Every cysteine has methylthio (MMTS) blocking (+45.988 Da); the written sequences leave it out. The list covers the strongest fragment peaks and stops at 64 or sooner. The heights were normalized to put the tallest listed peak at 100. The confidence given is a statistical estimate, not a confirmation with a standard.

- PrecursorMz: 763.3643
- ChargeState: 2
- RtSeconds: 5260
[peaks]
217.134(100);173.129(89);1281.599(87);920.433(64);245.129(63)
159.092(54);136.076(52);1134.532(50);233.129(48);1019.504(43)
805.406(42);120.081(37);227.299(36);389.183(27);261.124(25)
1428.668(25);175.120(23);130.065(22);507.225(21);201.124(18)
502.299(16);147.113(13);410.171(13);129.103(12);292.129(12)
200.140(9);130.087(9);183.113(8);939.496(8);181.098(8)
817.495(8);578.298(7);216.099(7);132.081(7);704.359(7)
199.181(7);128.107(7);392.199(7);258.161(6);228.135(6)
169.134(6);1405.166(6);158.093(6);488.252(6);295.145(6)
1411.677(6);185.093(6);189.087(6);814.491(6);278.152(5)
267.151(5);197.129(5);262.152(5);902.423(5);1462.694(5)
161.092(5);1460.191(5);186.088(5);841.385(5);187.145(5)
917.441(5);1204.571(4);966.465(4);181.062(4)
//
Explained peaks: 175.12 is y1 +R | 502.30 is y4 +VVE | 704.36 is y6 +SD | 805.41 is y7 +T | 920.43 is y8 +D | 1019.50 is y9 +V | 1134.53 is y10 +D | 1281.60 is y11 +F | 1428.67 is y12 +F | 245.13 is b2 +PF | 392.20 is b3 +F | 507.23 is b4 +D | 158.09 is y1-NH3 | 902.42 is y8-H2O | 217.13 is a2 | 161.09 is internal TS-CO | 189.09 is internal TS | 267.15 is internal FF-CO | 295.15 is internal FF | 410.17 is internal FFD | 120.08 is imm(F)
Assignment: PFFDVDTSDVVER
Certainty: 0.99
Alternatives: none
Molecular formula: C68H100N16O24; Theoretical neutral mass: 1524.7096 Da; Share of listed intensity explained: 51%; Cleavages seen: 9 of 12; Precursor neutral mass: 1524.714 Da; Order taken from the database: S8-D9, V10-E12

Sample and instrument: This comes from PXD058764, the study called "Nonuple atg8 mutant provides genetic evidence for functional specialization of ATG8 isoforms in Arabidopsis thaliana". In terms of species, the sample is from Arabidopsis thaliana. Sample details: strain: Col-0; material: seedlings, 7-day-old; extract: streptavidin pull-down of biotinylated proteins, on-bead trypsin digest. Digestion enzyme: trypsin. For these measurements the instrument was Orbitrap Exploris 480 and fragmentation was done by HCD.